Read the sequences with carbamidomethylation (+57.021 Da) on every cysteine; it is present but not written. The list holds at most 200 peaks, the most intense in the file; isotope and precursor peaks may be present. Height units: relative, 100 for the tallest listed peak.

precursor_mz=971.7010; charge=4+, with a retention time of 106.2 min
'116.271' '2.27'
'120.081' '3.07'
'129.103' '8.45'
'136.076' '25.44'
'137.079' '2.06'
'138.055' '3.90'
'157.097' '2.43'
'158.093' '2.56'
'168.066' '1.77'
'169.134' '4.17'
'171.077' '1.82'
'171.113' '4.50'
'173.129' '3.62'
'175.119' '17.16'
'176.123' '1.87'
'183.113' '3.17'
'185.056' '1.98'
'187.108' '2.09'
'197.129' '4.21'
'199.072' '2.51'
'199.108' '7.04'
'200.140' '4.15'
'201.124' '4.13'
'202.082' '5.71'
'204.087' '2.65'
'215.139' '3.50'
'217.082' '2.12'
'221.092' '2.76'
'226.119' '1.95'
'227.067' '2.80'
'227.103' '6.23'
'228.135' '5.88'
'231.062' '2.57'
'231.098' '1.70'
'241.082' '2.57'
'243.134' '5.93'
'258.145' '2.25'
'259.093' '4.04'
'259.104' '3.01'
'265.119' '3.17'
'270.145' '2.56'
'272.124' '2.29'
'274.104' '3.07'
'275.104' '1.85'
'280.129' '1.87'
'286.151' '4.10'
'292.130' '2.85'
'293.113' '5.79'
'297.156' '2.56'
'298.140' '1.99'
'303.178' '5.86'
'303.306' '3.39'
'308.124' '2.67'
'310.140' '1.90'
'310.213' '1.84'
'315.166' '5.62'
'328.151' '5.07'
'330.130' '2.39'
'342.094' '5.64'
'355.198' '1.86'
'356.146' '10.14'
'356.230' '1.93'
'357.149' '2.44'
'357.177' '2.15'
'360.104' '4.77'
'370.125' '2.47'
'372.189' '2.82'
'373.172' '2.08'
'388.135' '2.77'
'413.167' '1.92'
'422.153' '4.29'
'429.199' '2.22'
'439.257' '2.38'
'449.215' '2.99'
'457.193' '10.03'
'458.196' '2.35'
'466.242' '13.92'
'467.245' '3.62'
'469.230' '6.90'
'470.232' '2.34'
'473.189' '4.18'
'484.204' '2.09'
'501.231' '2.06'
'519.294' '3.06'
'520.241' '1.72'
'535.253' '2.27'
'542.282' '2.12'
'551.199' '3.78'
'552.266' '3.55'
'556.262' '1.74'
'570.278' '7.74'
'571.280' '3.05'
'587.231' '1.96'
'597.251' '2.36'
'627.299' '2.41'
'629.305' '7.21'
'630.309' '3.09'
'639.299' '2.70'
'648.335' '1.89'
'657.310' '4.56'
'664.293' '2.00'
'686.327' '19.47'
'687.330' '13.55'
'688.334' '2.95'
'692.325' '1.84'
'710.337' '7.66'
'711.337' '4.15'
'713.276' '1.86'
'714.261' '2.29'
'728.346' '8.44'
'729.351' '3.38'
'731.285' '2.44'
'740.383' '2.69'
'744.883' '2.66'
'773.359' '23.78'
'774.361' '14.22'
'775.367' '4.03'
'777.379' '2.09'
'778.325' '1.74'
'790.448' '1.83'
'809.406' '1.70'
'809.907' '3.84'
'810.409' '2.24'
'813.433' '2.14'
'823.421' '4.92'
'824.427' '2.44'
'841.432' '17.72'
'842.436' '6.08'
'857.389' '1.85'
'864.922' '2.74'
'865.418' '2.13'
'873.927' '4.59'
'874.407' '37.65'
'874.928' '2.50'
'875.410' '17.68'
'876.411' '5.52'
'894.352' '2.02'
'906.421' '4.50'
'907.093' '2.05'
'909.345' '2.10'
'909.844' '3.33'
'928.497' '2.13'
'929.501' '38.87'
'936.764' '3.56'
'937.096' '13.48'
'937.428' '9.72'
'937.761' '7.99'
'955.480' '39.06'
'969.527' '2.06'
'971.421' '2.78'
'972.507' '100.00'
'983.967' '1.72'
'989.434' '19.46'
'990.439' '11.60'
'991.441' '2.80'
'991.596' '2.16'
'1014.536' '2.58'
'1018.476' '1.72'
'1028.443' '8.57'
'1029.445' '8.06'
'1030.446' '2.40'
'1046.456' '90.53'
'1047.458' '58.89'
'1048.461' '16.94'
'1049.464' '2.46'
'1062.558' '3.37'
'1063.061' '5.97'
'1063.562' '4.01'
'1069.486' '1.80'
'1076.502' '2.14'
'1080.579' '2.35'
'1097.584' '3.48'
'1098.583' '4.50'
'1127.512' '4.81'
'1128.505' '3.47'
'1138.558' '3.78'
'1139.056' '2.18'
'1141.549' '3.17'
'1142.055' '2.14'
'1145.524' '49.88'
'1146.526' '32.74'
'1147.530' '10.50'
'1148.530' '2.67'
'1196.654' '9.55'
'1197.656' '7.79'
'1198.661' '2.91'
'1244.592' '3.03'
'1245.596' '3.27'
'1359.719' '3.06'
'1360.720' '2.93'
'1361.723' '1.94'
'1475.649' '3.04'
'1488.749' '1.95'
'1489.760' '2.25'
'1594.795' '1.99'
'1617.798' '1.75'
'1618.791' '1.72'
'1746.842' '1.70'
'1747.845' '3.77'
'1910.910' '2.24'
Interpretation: TPEELSAIKQVYEEEYGSNLEDDVVGDTSGYYQR
Certainty: 99%
Other possibilities: -
PTMs: none
Calculated monoisotopic mass: 3882.7596 Da
Bonds covered: 26 of 33
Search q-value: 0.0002
Protein: Annexin A5 (Anxa5, P48036)
Location: 116-149
Order taken from the database: T1-P2, Y16-G17, S18-D23
Peak labels: 1046.46 y9, 1047.46 y9 iso1, 1145.52 y10, 874.41 y7, 1146.53 y10 iso1, 136.08 imm. Y, 773.36 y6, 686.33 y5, 989.43 y8, 841.43 b8, 875.41 y7 iso1, 175.12 y1, 1048.46 y9 iso2, 774.36 y6 iso1, 466.24 y3, 687.33 y5 iso1, 990.44 y8 iso1, 1147.53 y10 iso2, 356.15 int(PEE), 457.19 b4, 1196.65 b11, 1028.44 y9-H2O, 129.10 int(VG-CO), 728.35 b7, 1029.45 y9-H2O iso1, 1197.66 b11 iso1, 570.28 b5, 710.34 b7-H2O, 629.31 y4, 199.11 b2, 469.23 int(PEEL), 227.10 int(PE), 842.44 b8 iso1, 243.13 int(EL), 228.14 int(QV), 303.18 y2, 293.11 int(YE), 202.08 int(SN), 342.09 int(EDD-H2O), 315.17 int(SNL), 876.41 y7 iso2, 328.15 b3, 823.42 b8-H2O, 1127.51 y10-H2O, 360.10 int(EDD), 873.93 b15^2, 657.31 b6, 171.11 a2, 1098.58 b10 iso1, 422.15 int(YEE), 473.19 int(LEDD), 711.34 b7-H2O iso1, 200.14 int(QV-CO), 201.12 int(LS), 286.15 y2-NH3, 259.09 int(EE), 775.37 y6 iso2, 551.20 int(YEEE), 467.25 y3 iso1, 173.13 int(LS-CO), 552.27 b5-H2O, 215.14 int(EL-CO), 1097.58 b10, 729.35 b7 iso1, 1245.60 y11 iso1, 183.11 int(LS-H2O), 265.12 int(YE-CO), 630.31 y4 iso1, 274.10 int(GDT), 1359.72 b12, 519.29 int(KQVY), 571.28 b5 iso1, 1244.59 y11, 259.10 int(GSN), 449.22 y3-NH3, 688.33 y5 iso2, 1360.72 b12 iso1, 1198.66 b11 iso2, 292.13 int(YQ), 372.19 int(GSNL), 991.44 y8 iso2, 388.14 int(EEE), 221.09 int(YG), 864.92 b15-H2O^2, 639.30 b6-H2O, 308.12 int(YGS), 1148.53 y10 iso3, 744.88 b13^2, 231.06 int(DD), 241.08 int(EE-H2O), 297.16 int(SNL-H2O), 158.09 y1-NH3, 199.07 int(DT-H2O), 370.13 int(EEE-H2O), 1049.46 y9 iso3, 824.43 b8-H2O iso1, 357.15 int(PEE) iso1, 157.10 int(VG), 627.30 int(PEELSA), 1030.45 y9-H2O iso2, 330.13 int(DDV), 458.20 b4 iso1, 470.23 int(PEEL) iso1, 272.12 int(VGD), 1489.76 b13 iso1, 429.20 a4, 357.18 int(NLE), 813.43 a8, 1076.50 y28^3, 865.42 b15-H2O^2 iso1, 217.08 int(DT), 542.28 a5, 373.17 int(VGDT), 137.08 imm. Y iso1, 969.53 b9, 1488.75 b13, 1361.72 b12 iso2, 356.23 int(KQV), 310.14 b3-H2O, 176.12 y1 iso1, 275.10 int(YE-H2O), 1617.80 b14, 556.26 int(PEELS), 520.24 int(QVYE), 1618.79 b14 iso1, 1018.48 b18-H2O^2, 983.97 b17^2, 1746.84 b15, 231.10 int(EE-CO), 809.41 b14^2

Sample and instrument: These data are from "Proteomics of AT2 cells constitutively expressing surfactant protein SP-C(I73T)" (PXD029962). Sample origin: Mus musculus. Proteomic comparison of isolated lung alveolar type 2 cells from postnatal day 21 mice. Mice carry the surfactant protein C I73T knock-in mutation, with or without AT2-specific Emc3 deletion, and are compared with controls. The aim is to see how Emc3 loss changes the proteome altered by the mutation. The sample: strain: C57BL/6J; material: isolated lung alveolar type 2 cells; genotype: wild type (WT/CreERT). The digestion used trypsin. The measurements used Q Exactive HF as the mass spectrometer and HCD for fragmentation.